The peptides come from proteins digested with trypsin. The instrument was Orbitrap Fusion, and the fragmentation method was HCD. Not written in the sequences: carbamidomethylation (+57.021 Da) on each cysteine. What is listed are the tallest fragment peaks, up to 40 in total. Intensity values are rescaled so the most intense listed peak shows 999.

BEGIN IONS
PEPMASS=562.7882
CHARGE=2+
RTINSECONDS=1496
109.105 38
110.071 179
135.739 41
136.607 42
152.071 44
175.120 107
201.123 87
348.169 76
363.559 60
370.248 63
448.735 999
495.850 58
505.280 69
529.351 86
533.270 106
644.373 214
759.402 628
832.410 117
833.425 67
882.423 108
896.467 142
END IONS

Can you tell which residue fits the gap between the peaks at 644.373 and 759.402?
Taking the difference yields 115.029, in agreement with aspartate (D), residue mass 115.027.

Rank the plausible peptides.
DLHDDIIQR
Probability: 99%

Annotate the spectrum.
immonium H (110.071); y1 (175.120); a2 (201.123); b3-H2O (348.169); y7++ (448.735); y8++ (505.280); y4 (529.351); y5 (644.373); y6 (759.402); y7 (896.467)